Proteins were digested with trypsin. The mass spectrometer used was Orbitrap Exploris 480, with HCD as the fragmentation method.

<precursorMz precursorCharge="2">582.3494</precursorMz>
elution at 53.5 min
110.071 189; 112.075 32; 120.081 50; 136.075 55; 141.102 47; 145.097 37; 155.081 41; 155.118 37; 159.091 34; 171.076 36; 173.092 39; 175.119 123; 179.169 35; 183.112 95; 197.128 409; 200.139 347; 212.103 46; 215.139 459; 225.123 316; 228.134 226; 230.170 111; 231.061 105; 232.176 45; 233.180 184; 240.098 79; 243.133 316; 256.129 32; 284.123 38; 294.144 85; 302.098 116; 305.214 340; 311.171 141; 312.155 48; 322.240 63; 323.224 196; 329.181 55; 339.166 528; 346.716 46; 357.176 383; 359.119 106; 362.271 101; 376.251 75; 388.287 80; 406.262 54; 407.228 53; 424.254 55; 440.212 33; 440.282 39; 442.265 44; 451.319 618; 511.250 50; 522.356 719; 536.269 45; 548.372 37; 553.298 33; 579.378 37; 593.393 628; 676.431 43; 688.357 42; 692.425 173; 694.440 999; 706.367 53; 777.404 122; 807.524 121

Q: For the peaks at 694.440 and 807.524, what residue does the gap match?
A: They sit 113.084 apart, and that matches leucine or isoleucine (L/I) (residue mass 113.084).

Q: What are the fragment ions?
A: 451.319 (y1), 522.356 (y2), 593.393 (y3), 694.440 (y4), 807.524 (y5), 243.133 (b2), 357.176 (b3), 676.431 (y4-H2O), 225.123 (b2-H2O), 339.166 (b3-H2O), 553.298 (b5-H2O), 215.139 (a2), 329.181 (a3), 145.097 (internal TA-CO), 155.081 (internal TA-H2O), 173.092 (internal TA), 200.139 (internal LN-CO), 228.134 (internal LN), 442.265 (internal LNIT), 305.214 (tag ion)

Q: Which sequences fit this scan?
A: ELNITAAK(+304.21) (secure, 99%)

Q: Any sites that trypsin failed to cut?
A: Missed sites: 0.

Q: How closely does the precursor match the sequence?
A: The mass error is -3.4 ppm, as the calculated m/z is 582.3514.

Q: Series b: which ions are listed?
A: b2 and b3.

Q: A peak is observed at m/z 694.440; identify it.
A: The peak at m/z 694.440 is the ion y4, which here means the last 4 residues (TAAK), charge 1+.